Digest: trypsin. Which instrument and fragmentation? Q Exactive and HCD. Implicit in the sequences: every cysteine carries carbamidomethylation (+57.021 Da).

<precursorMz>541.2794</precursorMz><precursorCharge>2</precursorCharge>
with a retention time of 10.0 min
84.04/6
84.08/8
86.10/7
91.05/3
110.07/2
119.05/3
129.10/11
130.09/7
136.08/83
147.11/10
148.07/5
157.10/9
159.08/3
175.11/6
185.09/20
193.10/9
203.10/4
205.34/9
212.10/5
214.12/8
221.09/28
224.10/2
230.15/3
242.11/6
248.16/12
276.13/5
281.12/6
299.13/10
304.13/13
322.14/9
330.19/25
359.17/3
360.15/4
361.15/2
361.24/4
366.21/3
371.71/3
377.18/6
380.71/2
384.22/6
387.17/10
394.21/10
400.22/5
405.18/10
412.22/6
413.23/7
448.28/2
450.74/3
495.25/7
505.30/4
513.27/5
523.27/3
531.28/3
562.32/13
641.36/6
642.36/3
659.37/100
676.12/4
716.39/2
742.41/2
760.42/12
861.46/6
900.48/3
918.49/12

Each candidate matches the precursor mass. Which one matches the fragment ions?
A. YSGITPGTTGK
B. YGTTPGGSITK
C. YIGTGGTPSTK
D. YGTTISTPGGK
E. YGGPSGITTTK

Answer: B, YGTTPGGSITK. Ion matches (b and y): 2 for A, 14 for B, 3 for C, 9 for D and 5 for E.

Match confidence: confident, 99%
Fragment ions:
Imm-K-NH3 84.08
Imm-L/I 86.10
y1-H2O 129.10
y1-NH3 130.09
Imm-Y 136.08
y1 147.11
internal-GT 159.08
internal-TT-CO 175.11
internal-TT-H2O 185.09
a2 193.10
internal-TT 203.10
internal-PGG 212.10
b2 221.09
y2-H2O 230.15
y2 248.16
internal-PGGS 299.13
b3-H2O 304.13
b3 322.14
y7++ 330.19
y3 361.24
y8-H2O++ 371.71
y8++ 380.71
b4-H2O 405.18
internal-PGGSI 412.22
y4 448.28
y10-H2O++ 450.74
y5 505.30
internal-PGGSIT 513.27
y6 562.32
y7-H2O 641.36
y7 659.37
y8-H2O 742.41
y8 760.42
y9 861.46
y10-H2O 900.48
y10 918.49